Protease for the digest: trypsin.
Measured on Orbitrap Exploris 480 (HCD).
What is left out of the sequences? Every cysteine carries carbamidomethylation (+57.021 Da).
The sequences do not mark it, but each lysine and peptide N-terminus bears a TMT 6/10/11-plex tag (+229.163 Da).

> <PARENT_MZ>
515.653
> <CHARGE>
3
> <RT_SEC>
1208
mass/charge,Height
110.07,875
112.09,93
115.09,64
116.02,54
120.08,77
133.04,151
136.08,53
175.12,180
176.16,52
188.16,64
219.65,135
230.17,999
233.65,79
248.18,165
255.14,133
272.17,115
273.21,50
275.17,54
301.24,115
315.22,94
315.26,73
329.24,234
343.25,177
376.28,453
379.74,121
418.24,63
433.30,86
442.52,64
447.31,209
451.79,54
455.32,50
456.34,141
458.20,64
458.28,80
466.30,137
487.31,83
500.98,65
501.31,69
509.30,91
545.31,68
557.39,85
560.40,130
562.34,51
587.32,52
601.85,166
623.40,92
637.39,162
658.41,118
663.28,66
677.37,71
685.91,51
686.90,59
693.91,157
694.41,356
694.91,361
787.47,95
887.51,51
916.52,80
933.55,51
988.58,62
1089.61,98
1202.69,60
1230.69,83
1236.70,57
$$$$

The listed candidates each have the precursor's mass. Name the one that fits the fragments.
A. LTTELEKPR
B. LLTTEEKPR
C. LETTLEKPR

Which one? B, LLTTEEKPR.

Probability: 99%
What each peak is:
  112.09 imm(R-17)
  175.12 y1
  230.17 tag ion
  255.14 y2-17
  272.17 y2
  315.22 y3^2+
  315.26 a1
  343.25 b1
  379.74 y4^2+
  456.34 b2
  545.31 y7^2+
  557.39 b3
  601.85 y8^2+
  637.39 b7^2+
  685.91 b8^2+
  787.47 b5
  887.51 y5
  916.52 b6
  988.58 y6
  1089.61 y7
  1202.69 y8